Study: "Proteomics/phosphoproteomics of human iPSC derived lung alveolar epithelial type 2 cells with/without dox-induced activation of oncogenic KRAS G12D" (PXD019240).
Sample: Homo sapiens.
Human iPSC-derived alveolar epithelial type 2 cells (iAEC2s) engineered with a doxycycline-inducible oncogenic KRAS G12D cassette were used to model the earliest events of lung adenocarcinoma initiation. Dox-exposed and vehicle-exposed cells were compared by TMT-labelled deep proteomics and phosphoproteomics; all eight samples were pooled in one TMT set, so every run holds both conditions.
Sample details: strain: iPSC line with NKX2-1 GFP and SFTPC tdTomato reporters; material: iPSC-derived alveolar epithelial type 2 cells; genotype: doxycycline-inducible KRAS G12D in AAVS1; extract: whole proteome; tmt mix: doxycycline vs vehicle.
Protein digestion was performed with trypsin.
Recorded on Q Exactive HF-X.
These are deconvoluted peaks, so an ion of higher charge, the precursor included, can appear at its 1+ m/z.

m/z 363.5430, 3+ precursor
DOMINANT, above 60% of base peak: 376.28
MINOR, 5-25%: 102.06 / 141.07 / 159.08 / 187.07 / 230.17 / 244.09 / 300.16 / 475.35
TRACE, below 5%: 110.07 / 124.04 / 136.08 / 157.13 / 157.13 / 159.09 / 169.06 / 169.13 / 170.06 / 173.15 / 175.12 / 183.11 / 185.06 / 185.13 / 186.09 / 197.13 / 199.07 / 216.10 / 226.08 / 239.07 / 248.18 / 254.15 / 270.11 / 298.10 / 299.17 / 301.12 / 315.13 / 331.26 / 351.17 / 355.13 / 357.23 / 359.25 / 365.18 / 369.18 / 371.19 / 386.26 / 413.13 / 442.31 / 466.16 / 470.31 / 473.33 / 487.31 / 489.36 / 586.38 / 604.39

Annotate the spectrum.
Imm-E 102.06, LA-CO internal 157.13, a2+ 159.08, b2-H2O+ 169.06, LA internal 185.13, AN internal 186.09, b2+ 187.07, NE-CO internal 216.10, NE-H2O internal 226.08, intact tag 230.17, NE internal 244.09, LAN internal 299.17, b3+ 300.16, ANE internal 315.13, y1-NH3+ 359.25, b4+ 371.19, y1+ 376.28, y2+ 475.35, y3-H2O+ 586.38, y3+ 604.39

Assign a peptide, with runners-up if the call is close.
1. GELANEVK(tmt), 0.99

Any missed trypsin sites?
No missed sites.

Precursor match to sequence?
The deviation from the calculated m/z of 363.5432 is -0.4 ppm.